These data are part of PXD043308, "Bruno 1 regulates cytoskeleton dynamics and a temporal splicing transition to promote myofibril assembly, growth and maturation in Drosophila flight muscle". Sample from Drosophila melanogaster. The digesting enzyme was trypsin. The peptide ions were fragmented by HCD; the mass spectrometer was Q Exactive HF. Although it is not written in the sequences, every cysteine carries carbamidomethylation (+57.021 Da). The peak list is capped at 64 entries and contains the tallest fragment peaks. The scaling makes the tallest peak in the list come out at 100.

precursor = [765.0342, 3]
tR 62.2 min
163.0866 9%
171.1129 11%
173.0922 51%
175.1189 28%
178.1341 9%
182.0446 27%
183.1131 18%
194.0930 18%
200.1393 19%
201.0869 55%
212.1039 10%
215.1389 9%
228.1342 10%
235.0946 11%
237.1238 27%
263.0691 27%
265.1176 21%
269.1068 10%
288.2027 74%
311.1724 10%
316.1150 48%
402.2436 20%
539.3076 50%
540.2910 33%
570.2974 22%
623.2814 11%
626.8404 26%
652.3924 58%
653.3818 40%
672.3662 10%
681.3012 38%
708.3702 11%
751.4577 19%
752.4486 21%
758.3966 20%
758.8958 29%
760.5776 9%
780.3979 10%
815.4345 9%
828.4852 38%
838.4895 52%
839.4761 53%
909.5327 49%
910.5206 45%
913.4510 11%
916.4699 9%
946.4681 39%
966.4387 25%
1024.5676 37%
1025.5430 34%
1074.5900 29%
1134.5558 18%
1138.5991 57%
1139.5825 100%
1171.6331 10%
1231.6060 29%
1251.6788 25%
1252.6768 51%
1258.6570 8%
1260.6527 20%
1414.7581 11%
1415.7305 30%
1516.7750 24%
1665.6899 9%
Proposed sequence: AEDM(ox)SNLTYLN(deam)DASVLHNLR, probability 80%; alternatively AEDM(ox)SNLTYLNDASVLHN(deam)LR, probability 5%
Localization is not certain.
Precursor neutral mass: 2292.081 Da
Fragment annotation (best match): {"y10": 1139.5825, "y2": 288.2027, "y5": 652.3924, "b2": 201.0869, "y7": 838.4895, "y11": 1252.6768, "a2": 173.0922, "y4": 539.3076, "y8": 909.5327, "b3": 316.1150, "y9": 1024.5676, "y12": 1415.7305, "y13++": 758.8958, "y1": 175.1189, "int. TY-CO": 237.1238, "int. DM(ox)": 263.0691, "y11++": 626.8404, "y13": 1516.7750, "y10++": 570.2974, "int. TY": 265.1176, "y3": 402.2436, "y6": 751.4577, "int. NL-CO": 200.1393, "y12++": 708.3702, "int. NL": 228.1342, "y14++": 815.4345, "int. LT": 215.1389}